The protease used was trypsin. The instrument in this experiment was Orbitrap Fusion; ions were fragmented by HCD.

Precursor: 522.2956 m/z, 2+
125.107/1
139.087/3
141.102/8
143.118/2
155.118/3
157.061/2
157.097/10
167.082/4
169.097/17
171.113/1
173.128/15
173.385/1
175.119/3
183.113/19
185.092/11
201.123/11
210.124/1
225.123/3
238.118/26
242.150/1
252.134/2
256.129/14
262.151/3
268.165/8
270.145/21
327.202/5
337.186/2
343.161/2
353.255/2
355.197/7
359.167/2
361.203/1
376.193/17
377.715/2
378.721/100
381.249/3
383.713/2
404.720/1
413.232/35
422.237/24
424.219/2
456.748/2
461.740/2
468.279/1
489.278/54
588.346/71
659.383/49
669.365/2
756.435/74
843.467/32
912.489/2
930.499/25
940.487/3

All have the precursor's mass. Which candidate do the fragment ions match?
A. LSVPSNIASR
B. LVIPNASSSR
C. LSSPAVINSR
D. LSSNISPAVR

Answer: C

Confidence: 0.99
Matched peaks: 141.102 PA-CO internal, 143.118 AV-CO internal, 157.097 SP-CO internal, 167.082 SP-H2O internal, 169.097 PA internal, 171.113 AV internal, 173.128 a2, 175.119 y1, 183.113 b2-H2O, 185.092 SP internal, 201.123 b2, 238.118 SPA-H2O internal, 256.129 SPA internal, 262.151 y2, 268.165 PAV internal, 270.145 b3-H2O, 327.202 VIN internal, 343.161 SSPA internal, 355.197 SPAV internal, 359.167 y3-NH3, 376.193 y3, 378.721 y7++, 381.249 PAVI internal, 413.232 y8-H2O++, 422.237 y8++, 456.748 y9-H2O++, 489.278 y4, 588.346 y5, 659.383 y6, 756.435 y7, 843.467 y8, 912.489 y9-H2O, 930.499 y9